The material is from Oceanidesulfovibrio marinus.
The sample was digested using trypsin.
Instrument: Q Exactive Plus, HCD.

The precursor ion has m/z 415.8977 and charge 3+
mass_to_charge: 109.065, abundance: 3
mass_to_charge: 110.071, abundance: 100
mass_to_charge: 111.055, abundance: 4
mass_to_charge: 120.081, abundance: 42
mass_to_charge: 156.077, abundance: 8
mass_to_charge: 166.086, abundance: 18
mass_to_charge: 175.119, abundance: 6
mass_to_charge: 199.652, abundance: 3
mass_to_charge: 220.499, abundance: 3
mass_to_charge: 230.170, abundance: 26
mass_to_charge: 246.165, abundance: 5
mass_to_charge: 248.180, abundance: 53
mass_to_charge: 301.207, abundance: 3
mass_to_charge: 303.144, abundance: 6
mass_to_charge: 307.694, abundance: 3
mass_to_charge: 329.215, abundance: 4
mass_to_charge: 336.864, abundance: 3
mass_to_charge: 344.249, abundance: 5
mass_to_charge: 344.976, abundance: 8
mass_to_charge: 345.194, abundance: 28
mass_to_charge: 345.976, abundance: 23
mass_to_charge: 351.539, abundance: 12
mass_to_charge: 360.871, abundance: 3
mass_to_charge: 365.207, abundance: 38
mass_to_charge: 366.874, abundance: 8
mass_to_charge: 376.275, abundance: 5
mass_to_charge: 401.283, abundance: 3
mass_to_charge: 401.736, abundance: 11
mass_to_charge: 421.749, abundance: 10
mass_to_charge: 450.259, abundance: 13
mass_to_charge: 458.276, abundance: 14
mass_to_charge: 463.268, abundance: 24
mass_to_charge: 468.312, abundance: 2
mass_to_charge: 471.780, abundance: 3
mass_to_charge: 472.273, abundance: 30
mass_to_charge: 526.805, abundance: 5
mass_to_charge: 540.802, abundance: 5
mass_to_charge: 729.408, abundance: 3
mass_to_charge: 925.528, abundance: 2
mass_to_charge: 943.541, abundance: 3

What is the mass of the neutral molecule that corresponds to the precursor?
Computed: 1244.671 Da. Method: (m/z − 1.00728) × 3.

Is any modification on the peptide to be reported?
Yes, specifically a TMT 6/10/11-plex tag on the N-terminus.

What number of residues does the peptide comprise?
Residues: 8.

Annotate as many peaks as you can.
[(110.071, "imm(H)"), (120.081, "imm(F)"), (166.086, "y1"), (230.170, "whole tag"), (303.144, "y2"), (307.694, "b3(2+)"), (365.207, "b4(2+)"), (421.749, "b5(2+)"), (463.268, "b6-H2O(2+)"), (468.312, "b2-NH3"), (472.273, "b6(2+)"), (540.802, "b7(2+)"), (729.408, "b4"), (925.528, "b6-H2O"), (943.541, "b6")]

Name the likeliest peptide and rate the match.
(tmt)-RVEDLTHF (prob. 0.95)

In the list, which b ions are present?
b3, b4, b5, b6 and b7.

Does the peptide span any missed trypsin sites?
The peptide has 1, after R1.